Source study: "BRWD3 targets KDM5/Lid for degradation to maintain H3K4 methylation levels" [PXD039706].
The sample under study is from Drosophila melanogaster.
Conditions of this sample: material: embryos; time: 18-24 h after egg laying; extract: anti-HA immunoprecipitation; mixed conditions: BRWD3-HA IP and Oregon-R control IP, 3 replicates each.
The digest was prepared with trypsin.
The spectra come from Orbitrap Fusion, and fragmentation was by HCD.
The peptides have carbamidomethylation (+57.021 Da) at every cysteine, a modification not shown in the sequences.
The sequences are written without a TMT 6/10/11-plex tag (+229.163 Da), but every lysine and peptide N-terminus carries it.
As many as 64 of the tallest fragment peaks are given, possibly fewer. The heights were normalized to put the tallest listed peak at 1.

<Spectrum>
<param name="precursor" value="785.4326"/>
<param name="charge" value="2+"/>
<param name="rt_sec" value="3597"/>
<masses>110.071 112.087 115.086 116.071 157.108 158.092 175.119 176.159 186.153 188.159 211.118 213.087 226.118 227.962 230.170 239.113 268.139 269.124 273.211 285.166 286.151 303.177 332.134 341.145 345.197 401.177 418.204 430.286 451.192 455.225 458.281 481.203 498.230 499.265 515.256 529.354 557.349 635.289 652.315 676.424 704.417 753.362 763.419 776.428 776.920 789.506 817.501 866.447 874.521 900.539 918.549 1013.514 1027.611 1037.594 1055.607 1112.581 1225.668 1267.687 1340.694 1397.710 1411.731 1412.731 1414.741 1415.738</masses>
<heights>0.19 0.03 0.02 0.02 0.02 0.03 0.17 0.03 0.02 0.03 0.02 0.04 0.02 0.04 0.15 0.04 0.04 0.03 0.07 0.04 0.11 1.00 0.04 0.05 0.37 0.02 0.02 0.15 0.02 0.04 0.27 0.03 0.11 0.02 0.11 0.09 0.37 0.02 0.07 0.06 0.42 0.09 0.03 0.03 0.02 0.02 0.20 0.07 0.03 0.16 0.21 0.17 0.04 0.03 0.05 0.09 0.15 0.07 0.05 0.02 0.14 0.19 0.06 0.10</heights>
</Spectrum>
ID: DLVFITHPDQR
Confidence: 99%
Formula: C68[13C]4H113N18[15N]O20
Precursor error: -0.5 ppm
Matched intensity: 84%
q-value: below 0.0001
Protein match: Eukaryotic translation elongation factor 2 (eEF2, P13060)
Order not shown by the fragments: none
Ions assigned: 110.071 Imm-H, 112.087 Imm-R-NH3, 157.108 y(1)-H2O, 158.092 y(1)-NH3, 175.119 y(1), 211.118 internal-TH-CO, 213.087 internal-PD, 230.170 whole tag, 239.113 internal-TH, 285.166 y(2)-H2O, 286.151 y(2)-NH3, 303.177 y(2), 341.145 internal-PDQ, 345.197 b(1), 401.177 y(3)-NH3, 418.204 y(3), 430.286 a(2), 451.192 internal-THPD, 458.281 b(2), 498.230 y(4)-NH3, 499.265 internal-FITH, 515.256 y(4), 529.354 a(3), 557.349 b(3), 635.289 y(5)-NH3, 652.315 y(5), 676.424 a(4), 704.417 b(4), 753.362 y(6), 776.428 prec-H2O++, 776.920 prec-NH3++, 789.506 a(5), 817.501 b(5), 866.447 y(7), 900.539 b(6)-H2O, 918.549 b(6), 1013.514 y(8), 1027.611 a(7), 1037.594 b(7)-H2O, 1055.607 b(7), 1112.581 y(9), 1225.668 y(10), 1267.687 b(9)